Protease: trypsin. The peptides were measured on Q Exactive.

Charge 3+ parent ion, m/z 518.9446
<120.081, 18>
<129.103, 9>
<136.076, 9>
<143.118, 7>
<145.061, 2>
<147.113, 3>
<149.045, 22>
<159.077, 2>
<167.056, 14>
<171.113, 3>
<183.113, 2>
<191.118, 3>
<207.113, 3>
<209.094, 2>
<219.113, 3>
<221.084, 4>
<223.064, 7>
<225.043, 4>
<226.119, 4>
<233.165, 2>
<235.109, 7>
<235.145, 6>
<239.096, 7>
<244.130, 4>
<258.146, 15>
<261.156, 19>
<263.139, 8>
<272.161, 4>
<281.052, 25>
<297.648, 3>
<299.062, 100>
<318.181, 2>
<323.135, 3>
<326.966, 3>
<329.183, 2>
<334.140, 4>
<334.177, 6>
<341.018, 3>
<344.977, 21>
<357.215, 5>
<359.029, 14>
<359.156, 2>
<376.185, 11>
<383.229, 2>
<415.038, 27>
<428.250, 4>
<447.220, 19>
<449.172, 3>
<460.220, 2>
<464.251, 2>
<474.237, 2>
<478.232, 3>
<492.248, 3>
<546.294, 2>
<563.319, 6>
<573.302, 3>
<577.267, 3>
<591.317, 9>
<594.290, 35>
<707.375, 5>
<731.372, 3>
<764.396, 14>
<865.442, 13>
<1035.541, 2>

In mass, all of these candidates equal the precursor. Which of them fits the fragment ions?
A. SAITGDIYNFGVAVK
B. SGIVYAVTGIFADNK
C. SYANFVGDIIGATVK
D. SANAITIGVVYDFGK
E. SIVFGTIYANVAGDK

Answer: B
b and y ions matched: 3 for A, 14 for B, 1 for C, 2 for D and 1 for E.

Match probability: 99%
Ions assigned: 120.081 (imm(F)), 129.103 (y1-H2O), 136.076 (imm(Y)), 145.061 (b2), 147.113 (y1), 244.130 (y2-NH3), 258.146 (b3), 261.156 (y2), 272.161 (internal AVT), 297.648 (y5^2), 318.181 (internal GIF), 329.183 (internal AVTG), 334.140 (internal FAD), 334.177 (internal VYA), 357.215 (b4), 359.156 (y3-NH3), 376.185 (y3), 447.220 (y4), 563.319 (a6), 573.302 (b6-H2O), 577.267 (y5-NH3), 591.317 (b6), 594.290 (y5), 707.375 (y6), 764.396 (y7), 865.442 (y8), 1035.541 (y10)